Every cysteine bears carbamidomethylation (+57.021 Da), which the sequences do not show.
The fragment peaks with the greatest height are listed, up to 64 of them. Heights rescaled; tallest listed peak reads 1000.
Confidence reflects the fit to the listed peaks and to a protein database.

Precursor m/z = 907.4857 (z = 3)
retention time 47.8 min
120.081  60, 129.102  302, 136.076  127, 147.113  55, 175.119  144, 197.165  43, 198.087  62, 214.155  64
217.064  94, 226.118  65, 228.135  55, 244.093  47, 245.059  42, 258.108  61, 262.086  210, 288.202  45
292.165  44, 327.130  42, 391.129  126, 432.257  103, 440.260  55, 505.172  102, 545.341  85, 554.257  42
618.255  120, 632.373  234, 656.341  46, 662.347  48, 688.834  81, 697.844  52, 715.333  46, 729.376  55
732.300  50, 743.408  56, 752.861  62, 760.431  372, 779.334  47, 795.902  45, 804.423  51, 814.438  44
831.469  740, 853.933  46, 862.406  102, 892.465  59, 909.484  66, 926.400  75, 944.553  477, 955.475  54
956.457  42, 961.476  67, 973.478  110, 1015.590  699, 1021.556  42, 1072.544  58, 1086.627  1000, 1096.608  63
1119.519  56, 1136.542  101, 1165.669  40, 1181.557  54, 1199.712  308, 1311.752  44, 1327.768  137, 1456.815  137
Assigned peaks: 175.12 y1 +R | 288.20 y2 +L | 432.26 y4 +GS | 545.34 y5 +I | 632.37 y6 +S | 760.43 y7 +Q | 831.47 y8 +A | 944.55 y9 +L | 1015.59 y10 +A | 1086.63 y11 +A | 1199.71 y12 +I | 1327.77 y13 +Q | 1456.82 y14 +E | 1165.67 y21^2+ | 262.09 b2 +M[Oxidation]N | 391.13 b3 +E | 505.17 b4 +N | 618.26 b5 +L | 732.30 b6 +N | 973.48 b8 +KL | 1136.54 b9 +Y | 743.41 y7-NH3 | 814.44 y8-NH3 | 198.09 b2-CH4SO | 245.06 b2-NH3 | 327.13 b3-CH4SO | 554.26 b5-CH4SO | 909.48 b8-CH4SO | 955.48 b8-H2O | 956.46 b8-NH3 | 1072.54 b9-CH4SO | 1119.52 b9-NH3 | 688.83 b11-NH3^2+ | 752.86 b12-NH3^2+ | 228.14 internal NL | 244.09 internal NE | 258.11 internal EQ | 292.17 internal YK | 136.08 immonium Y
First choice: M[Oxidation]NENLNKLYKEQIAALAQSIGSLR
Certainty: high
Other candidates: -
Mods: oxidation on M1
Formula: C117H198N34O38S
Backbone bonds with an ion: 20 of 23
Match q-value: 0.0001

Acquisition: The sample was prepared from Prevotella intermedia ATCC 25611 = DSM 20706. Experimental condition: strain: ATCC 25611. The proteins underwent trypsin digestion. Spectra from Orbitrap Fusion Lumos.